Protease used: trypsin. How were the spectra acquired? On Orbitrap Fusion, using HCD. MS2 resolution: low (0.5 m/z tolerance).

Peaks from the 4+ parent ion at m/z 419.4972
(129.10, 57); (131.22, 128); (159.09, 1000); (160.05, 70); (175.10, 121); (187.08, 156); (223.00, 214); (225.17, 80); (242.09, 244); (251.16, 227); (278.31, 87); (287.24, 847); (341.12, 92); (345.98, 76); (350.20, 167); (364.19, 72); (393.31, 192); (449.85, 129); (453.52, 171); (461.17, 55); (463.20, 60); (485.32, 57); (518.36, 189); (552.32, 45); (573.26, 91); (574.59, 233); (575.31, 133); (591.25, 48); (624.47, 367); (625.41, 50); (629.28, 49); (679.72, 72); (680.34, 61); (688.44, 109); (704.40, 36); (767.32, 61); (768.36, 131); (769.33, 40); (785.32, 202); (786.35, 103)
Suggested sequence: SVLQVLHIPDERLR
Confidence in the match: confident
Other candidates: none
Elemental formula: C74H127N23O21 | Theoretical neutral mass: 1673.9577 Da | Precursor mass error: +1.2 ppm | Share of listed intensity explained: 63% | Bonds covered: 8 of 13 | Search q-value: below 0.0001 | Observed mass: 1673.960 Da
Explained peaks:
- 175.10: y1
- 573.26: y4
- 287.24: y4++
- 785.32: y6
- 393.31: y6++
- 449.85: y7++
- 518.36: y8++
- 345.98: y8+++
- 575.31: y9++
- 624.47: y10++
- 187.08: b2
- 767.32: y6-H2O
- 768.36: y6-NH3
- 485.32: b9-H2O++
- 159.09: a2
- 688.44: y5 or y11++
- 769.33: y6-NH3 isotope
- 786.35: y6 isotope